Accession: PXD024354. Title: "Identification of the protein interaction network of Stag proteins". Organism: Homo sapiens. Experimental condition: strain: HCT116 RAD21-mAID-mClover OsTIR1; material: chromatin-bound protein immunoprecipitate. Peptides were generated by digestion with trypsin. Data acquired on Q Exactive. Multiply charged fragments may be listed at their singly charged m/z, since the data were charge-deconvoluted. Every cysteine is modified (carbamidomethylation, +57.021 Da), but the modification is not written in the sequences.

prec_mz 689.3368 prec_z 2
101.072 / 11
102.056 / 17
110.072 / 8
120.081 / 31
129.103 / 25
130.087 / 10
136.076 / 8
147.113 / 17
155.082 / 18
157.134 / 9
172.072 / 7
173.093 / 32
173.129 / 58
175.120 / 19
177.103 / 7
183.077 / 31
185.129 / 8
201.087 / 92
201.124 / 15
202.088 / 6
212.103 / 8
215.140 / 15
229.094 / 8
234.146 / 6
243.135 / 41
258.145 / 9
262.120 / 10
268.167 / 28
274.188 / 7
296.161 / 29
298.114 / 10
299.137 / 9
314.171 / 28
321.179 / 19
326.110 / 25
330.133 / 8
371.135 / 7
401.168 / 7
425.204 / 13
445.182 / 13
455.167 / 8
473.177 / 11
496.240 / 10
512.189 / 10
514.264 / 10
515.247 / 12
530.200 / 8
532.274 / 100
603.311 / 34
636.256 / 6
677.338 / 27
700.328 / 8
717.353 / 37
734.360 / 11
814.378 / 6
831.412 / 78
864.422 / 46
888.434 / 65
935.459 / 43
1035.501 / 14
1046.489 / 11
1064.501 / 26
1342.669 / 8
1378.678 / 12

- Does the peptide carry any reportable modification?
  No, none to report.

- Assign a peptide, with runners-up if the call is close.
  EAIEAFNAPNSSK [0.99]

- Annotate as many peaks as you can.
  y1+ = 147.113, y2+ = 234.146, y3+ = 321.179, y5+ = 532.274, y6+ = 603.311, y7+ = 717.353, y8+ = 864.422, y9+ = 935.459, y10+ = 1064.501, b2+ = 201.087, b3+ = 314.171, y1-H2O+ = 129.103, y1-NH3+ = 130.087, y5-H2O+ = 514.264, y5-NH3+ = 515.247, y7-NH3+ = 700.328, y10-H2O+ = 1046.489, b2-H2O+ = 183.077, b3-H2O+ = 296.161, b4-H2O+ = 425.204, b5-H2O+ = 496.240, a1+ = 102.056, a2+ = 173.093, AI-CO internal = 157.134, AI internal = 185.129, PN internal = 212.103, IE-CO internal = 215.140, IE internal = 243.135, FN internal = 262.120, PNS internal = 299.137, F immonium = 120.081

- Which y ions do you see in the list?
  y1, y2, y3, y5, y6, y7, y8, y9 and y10.

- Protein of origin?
  SWI/SNF-related matrix-associated actin-dependent regulator of chromatin subfamily A member 1 (SMARCA1, P28370), residues 543 to 555.

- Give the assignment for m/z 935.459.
  What appears at m/z 935.459 is y9+, namely the last 9 residues (AFNAPNSSK), charge 1+.

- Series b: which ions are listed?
  b2 and b3.